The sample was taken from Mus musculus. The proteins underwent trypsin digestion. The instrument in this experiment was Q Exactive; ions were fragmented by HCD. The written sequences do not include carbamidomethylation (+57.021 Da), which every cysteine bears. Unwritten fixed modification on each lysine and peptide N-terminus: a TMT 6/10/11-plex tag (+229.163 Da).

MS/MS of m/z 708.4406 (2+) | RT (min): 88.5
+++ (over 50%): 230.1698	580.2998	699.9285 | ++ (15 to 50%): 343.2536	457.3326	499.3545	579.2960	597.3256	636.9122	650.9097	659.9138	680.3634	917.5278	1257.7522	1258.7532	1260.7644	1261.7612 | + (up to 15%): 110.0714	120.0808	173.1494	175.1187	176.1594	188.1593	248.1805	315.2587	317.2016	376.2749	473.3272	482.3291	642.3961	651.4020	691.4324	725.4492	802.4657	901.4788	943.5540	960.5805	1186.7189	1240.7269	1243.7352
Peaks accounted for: 473.3272 = y(2) +KP, 691.4324 = y(4) +AF, 917.5278 = y(6) +PE, 343.2536 = b(1) +I, 499.3545 = b(2) +R, 725.4492 = b(4) +PE, 943.5540 = b(6) +AF, 650.9097 = b(7) 2+ +K, 802.4657 = y(5)-H2O, 482.3291 = b(2)-NH3, 642.3961 = b(7)-NH3 2+, 315.2587 = a(1), 699.9285 = p-NH3 2+, 120.0808 = F immonium, 230.1698 = whole tag
Likeliest peptide: IRPEAFKP (confidence 0.99)
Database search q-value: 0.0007 | Protein: Angiopoietin-related protein 7 (Angptl7, Q8R1Q3) | Observed mass: 1414.867 Da | Order not fixed by the main ion series: P3-E4, A5-F6